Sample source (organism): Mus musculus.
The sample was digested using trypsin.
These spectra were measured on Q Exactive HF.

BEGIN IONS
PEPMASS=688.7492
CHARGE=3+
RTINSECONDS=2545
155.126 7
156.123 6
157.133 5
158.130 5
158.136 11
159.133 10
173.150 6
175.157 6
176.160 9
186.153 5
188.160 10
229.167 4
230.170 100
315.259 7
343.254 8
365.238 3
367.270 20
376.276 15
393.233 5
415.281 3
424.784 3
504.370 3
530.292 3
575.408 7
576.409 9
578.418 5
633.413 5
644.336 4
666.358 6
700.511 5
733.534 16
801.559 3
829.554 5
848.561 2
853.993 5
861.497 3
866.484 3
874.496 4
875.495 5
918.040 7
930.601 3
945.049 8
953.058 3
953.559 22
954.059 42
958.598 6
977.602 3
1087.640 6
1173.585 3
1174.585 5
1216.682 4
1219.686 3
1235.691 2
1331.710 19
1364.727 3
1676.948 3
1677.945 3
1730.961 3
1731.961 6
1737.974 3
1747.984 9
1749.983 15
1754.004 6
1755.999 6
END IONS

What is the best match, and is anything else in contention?
[TMT6plex]-LK[TMT6plex]EEEEDK[TMT6plex]K[TMT6plex]
Est. probability: 0.99
Alternatives: none

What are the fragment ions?
230.170 cleaved tag, 367.270 y2++, 1331.710 b7, 733.534 y2, 376.276 y1, 343.254 b1, 315.259 a1, 1087.640 b5, 958.598 b4, 666.358 b7++, 829.554 b3, 700.511 b2, 1216.682 b6, 801.559 a3, 861.497 y8++, 424.784 y3++, 1364.727 y7, 415.281 b3++, 977.602 y4, 930.601 a4, 1235.691 y6, 848.561 y3

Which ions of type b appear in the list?
b1, b2, b3, b4, b5, b6 and b7.

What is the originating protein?
Calreticulin (Calr, P14211), residues 367 to 375.

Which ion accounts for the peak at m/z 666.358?
The peak at m/z 666.358 comes from b7++, that is, the first 7 residues (LKEEEED), charge 2+.